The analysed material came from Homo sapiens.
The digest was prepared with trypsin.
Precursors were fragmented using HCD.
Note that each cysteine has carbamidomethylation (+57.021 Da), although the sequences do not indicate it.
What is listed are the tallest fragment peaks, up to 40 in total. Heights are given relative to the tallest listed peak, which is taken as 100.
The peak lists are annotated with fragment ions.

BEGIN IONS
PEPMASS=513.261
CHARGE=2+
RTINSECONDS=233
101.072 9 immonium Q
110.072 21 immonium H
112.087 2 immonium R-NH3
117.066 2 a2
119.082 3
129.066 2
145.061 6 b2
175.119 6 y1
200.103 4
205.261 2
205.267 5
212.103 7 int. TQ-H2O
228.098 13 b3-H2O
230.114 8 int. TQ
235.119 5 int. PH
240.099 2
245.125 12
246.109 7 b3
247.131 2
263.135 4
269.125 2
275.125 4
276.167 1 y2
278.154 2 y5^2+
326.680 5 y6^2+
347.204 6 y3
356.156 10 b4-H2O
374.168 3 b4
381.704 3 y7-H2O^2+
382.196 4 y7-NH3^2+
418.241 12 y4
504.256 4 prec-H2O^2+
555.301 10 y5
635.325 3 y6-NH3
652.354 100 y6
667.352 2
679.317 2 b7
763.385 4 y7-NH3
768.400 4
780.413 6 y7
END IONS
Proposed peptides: {"SGTQPHAATR": "secure"}
PTMs: none | Calculated monoisotopic mass: 1024.5050 Da | Explained intensity: 85% | Bond coverage: 8 of 9 | Protein match: Ras-responsive element-binding protein 1 (RREB1, Q92766) | Residues: 567-576 | Protein's organism: Homo sapiens | Stretches of unproven order: S1-G2